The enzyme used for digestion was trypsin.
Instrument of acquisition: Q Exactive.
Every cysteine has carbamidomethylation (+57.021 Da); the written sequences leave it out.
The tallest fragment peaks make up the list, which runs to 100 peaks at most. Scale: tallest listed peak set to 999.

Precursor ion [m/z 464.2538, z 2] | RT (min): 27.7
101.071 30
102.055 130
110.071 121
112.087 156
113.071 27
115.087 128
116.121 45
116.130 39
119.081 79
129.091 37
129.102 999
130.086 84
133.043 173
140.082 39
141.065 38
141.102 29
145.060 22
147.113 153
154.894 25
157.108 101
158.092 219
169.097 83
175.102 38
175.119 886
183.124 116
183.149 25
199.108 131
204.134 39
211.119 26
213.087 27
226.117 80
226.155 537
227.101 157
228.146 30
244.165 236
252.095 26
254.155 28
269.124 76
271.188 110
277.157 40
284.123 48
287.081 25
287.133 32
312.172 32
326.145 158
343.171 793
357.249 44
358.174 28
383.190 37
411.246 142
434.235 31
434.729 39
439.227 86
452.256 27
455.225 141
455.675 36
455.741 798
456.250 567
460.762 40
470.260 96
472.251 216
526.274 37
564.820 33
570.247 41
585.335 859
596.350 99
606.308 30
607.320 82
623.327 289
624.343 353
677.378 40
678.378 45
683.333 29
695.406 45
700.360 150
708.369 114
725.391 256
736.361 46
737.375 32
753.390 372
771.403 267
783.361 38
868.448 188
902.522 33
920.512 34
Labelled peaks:
175.119: y1 +R
472.251: y4 +PAE
585.335: y5 +L
700.360: y6 +D
771.403: y7 +A
228.146: b2 +RA
343.171: b3 +D
456.250: b4 +L
277.157: b5^2+ +P
624.343: b6 +A
753.390: b7 +E
157.108: y1-H2O
158.092: y1-NH3
287.133: y2-NH3
358.174: y3-NH3
455.225: y4-NH3
683.333: y6-NH3
211.119: b2-NH3
326.145: b3-NH3
439.227: b4-NH3
607.320: b6-NH3
736.361: b7-NH3
596.350: a6
725.391: a7
455.741: precursor-NH3^2+
141.102: int PA-CO
169.097: int PA
102.055: imm. E
112.087: imm. R-NH3
Candidate: RADLPAER
Certainty: 0.99
Elemental formula: C38H66N14O13
Theoretical neutral mass: 926.4934 Da
Precursor mass error: -0.4 ppm
Explained intensity: 57%
Bond coverage: 7 of 7
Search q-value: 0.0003
Residues whose order the peaks leave open: none